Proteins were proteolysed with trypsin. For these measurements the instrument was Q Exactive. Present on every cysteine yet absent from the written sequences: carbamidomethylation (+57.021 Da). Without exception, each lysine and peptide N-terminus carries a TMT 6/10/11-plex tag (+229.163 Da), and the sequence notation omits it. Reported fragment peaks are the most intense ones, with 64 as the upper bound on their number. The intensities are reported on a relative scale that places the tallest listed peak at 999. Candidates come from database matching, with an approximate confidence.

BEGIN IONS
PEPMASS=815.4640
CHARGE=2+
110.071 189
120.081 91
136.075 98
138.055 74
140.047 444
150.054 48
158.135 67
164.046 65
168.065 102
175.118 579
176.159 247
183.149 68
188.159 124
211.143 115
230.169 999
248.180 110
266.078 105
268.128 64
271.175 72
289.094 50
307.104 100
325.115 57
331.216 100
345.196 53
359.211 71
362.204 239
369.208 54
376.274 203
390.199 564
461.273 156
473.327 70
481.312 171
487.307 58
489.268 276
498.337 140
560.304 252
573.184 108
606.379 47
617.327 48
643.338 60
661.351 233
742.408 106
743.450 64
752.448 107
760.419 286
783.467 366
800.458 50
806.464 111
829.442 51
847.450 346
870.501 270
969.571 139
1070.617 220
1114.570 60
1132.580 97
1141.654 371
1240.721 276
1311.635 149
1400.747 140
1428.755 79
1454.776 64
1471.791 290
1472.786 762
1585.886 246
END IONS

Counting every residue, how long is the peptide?
The peptide has 13 residues.

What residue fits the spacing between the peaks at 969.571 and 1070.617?
It works out to 101.046, which fits threonine (T) (residue mass 101.048).

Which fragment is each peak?
y1: 175.118
internal-PL-28: 183.149
internal-PL: 211.143
tag ion: 230.169
y2-17: 271.175
a1: 362.204
b1: 390.199
a2: 461.273
y4-17: 481.312
b2: 489.268
y4: 498.337
b3: 560.304
b4-18: 643.338
b4: 661.351
b5-18: 742.408
b5: 760.419
y7: 783.467
b6-18: 829.442
b6: 847.450
y8: 870.501
y9: 969.571
y10: 1070.617
b9-18: 1114.570
b9: 1132.580
y11: 1141.654
y12: 1240.721

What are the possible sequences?
CVATVSPSTPLIR
Match probability: 0.99

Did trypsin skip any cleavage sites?
No, none.